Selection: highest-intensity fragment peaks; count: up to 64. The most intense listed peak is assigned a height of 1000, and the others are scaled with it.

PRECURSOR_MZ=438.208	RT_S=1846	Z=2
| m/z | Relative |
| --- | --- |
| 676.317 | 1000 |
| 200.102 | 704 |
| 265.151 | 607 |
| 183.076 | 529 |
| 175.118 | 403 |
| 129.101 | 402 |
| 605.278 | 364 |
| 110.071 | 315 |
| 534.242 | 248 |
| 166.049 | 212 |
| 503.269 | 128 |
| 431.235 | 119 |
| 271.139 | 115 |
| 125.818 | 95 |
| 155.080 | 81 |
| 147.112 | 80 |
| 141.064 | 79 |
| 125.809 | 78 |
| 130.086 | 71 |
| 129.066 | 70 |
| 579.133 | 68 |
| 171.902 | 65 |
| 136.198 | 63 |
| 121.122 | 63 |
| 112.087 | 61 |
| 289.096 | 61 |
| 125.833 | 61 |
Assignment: AQAACANAR
Estimated probability: 0.99
Lower-ranked matches: none
Mods: none | Calculated mass: 874.4079 Da | Intensity explained: 59% | Bond coverage: 5 of 8 | Protein match: Mucin-5B (MUC5B, Q9HC84) | Precursor neutral mass: 874.401 Da | Residues whose order the peaks leave open: A1-Q2, A6-A8
Ions assigned: 175.118 y1, 431.235 y4, 534.242 y5, 605.278 y6, 676.317 y7, 200.102 b2, 271.139 b3, 183.076 b2-NH3, 289.096 CAN internal, 112.087 Imm-R-NH3

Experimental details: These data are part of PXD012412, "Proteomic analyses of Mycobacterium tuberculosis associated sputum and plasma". The study covers Mycobacterium tuberculosis and Homo sapiens. Proteins digested by filter-aided sample preparation (FASP) with trypsin; shotgun LC-MS/MS on an Ultimate 3000 nano-LC coupled to a Q Exactive mass spectrometer, data-dependent acquisition. Sample details: extract: FASP tryptic digest. The digest was prepared with trypsin. These are HCD spectra acquired on Q Exactive.